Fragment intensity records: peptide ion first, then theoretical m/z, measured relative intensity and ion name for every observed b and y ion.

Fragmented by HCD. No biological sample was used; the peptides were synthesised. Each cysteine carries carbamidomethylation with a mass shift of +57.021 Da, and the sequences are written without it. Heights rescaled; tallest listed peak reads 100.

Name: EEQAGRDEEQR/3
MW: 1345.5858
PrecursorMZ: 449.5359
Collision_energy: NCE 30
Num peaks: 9
175.119 8 y1
303.178 27 y2
416.699 6 y6^2
432.220 5 y3
445.210 77 y7^2
480.728 100 y8^2
544.758 74 y9^2
561.263 8 y4
676.290 5 y5

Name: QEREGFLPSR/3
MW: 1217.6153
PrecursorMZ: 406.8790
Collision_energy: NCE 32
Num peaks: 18
175.119 22 y1
180.106 13 y3^2
236.648 1 y4^2
262.151 13 y2
300.640 1 b5^2
310.182 9 y5^2
359.204 100 y3
414.210 1 b3
472.288 9 y4
481.264 4 y8^2
543.252 1 b4
545.786 5 y9^2
600.274 9 b5
619.356 1 y5
676.378 1 y6
747.342 21 b6
805.420 1 y7
860.426 1 b7

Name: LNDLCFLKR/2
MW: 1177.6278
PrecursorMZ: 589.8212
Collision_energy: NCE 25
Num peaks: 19
175.119 26 y1
228.134 35 b2
303.214 16 y2
343.161 65 b3
362.202 4 y5^2
416.298 12 y3
418.744 31 y6^2
456.245 10 b4
476.258 48 y7^2
533.279 100 y8^2
563.366 29 y4
616.276 4 b5
723.397 73 y5
763.344 5 b6
836.481 37 y6
876.428 4 b7
951.508 64 y7
1004.523 3 b8
1065.551 15 y8

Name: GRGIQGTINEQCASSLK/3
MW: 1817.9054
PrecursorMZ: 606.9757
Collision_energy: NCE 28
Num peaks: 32
147.113 15 y1
214.130 2 b2
256.651 1 b5^2
260.197 8 y2
285.161 1 b6^2
333.168 7 y6^2
335.685 17 b7^2
347.229 16 y3
384.235 12 b4
392.227 7 b8^2
397.197 6 y7^2
434.261 32 y4
449.249 8 b9^2
461.719 4 y8^2
505.298 31 y5
512.294 31 b5
513.770 27 b10^2
518.740 14 y9^2
569.315 18 b6
575.282 8 y10^2
577.799 4 b11^2
657.815 3 b12^2
665.329 81 y6
670.363 100 b7
783.447 65 b8
793.387 63 y7
897.490 24 b9
922.430 50 y8
1026.533 12 b10
1036.473 94 y9
1149.557 9 y10
1154.591 4 b11

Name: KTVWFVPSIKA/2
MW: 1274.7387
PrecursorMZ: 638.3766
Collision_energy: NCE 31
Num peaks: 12
218.150 71 y2
329.218 12 b3
331.234 13 y3
515.319 100 y5
614.387 21 y6
662.366 22 b5
761.434 97 b6
945.519 24 b8
947.535 47 y8
1046.603 23 y9
1058.603 44 b9
1147.651 26 y10

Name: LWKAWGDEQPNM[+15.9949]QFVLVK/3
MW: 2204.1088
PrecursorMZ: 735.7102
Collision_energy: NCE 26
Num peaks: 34
147.113 16 y1
246.181 12 y2
300.171 16 b2
359.265 14 y3
428.266 3 b3
429.219 2 b7^2
440.752 1 y7^2
458.334 5 y4
493.740 5 b8^2
497.773 1 y8^2
499.303 9 b4
546.299 100 y9^2
557.769 9 b9^2
605.402 6 y5
610.329 3 y10^2
674.850 1 y11^2
685.382 9 b5
733.461 6 y6
742.404 2 b6
800.864 1 b13^2
853.914 2 y14^2
857.430 7 b7
874.398 1 b14^2
880.496 8 y7
889.433 1 y15^2
923.933 2 b15^2
953.480 7 y16^2
986.473 10 b8
994.539 9 y8
1030.009 1 b17^2
1046.520 2 y17^2
1091.592 51 y9
1114.532 24 b9
1325.627 2 b11

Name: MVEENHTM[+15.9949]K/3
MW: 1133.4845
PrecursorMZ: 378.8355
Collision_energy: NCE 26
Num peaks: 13
147.113 95 y1
231.116 14 b2
266.631 19 y4^2
294.148 27 y2
323.652 29 y5^2
388.174 40 y6^2
395.196 47 y3
452.695 96 y7^2
502.229 100 y8^2
532.255 32 y4
646.298 31 y5
775.340 64 y6
904.383 43 y7